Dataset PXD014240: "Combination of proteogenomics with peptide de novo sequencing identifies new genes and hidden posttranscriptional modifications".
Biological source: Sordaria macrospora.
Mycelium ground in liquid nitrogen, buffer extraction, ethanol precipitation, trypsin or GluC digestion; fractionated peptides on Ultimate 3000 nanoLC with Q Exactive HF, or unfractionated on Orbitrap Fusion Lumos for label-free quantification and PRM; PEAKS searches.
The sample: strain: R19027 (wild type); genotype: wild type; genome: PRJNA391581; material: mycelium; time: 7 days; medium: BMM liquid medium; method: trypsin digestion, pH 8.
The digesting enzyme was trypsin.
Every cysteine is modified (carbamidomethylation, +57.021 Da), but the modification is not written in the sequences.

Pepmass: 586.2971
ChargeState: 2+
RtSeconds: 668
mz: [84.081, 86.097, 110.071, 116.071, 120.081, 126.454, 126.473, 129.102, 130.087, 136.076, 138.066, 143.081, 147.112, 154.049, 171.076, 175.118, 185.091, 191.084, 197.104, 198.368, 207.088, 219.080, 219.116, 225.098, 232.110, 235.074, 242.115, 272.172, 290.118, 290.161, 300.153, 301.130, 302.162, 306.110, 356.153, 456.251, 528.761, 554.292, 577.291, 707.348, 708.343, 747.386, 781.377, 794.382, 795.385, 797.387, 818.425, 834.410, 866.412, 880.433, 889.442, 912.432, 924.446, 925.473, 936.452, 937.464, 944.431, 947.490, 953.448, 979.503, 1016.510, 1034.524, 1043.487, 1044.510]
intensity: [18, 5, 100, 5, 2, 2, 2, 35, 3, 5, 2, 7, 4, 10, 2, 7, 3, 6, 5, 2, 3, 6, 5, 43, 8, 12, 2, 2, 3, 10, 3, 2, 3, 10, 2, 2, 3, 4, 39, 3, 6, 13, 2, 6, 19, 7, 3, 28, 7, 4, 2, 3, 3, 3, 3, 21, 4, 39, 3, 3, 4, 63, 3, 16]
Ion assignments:
mz,ion
86.097,immonium L/I
110.071,immonium H
116.071,y(1)
136.076,immonium Y
185.091,y(2)-18
197.104,a(2)
207.088,b(2)-18
225.098,b(2)
300.153,y(3)
456.251,y(4)
528.761,b(9)^2
577.291,precursor-18^2
747.386,y(6)
834.410,y(7)
947.490,y(8)
1016.510,y(9)-18
1034.524,y(9)
Sequences that fit:
1. HSLSYQRPSP, high
Modifications: none; Monoisotopic mass: 1170.5782 Da; Intensity explained: 55%; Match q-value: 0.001; Measured neutral mass: 1170.580 Da; Residues whose order the peaks leave open: Y5-Q6, P8-S9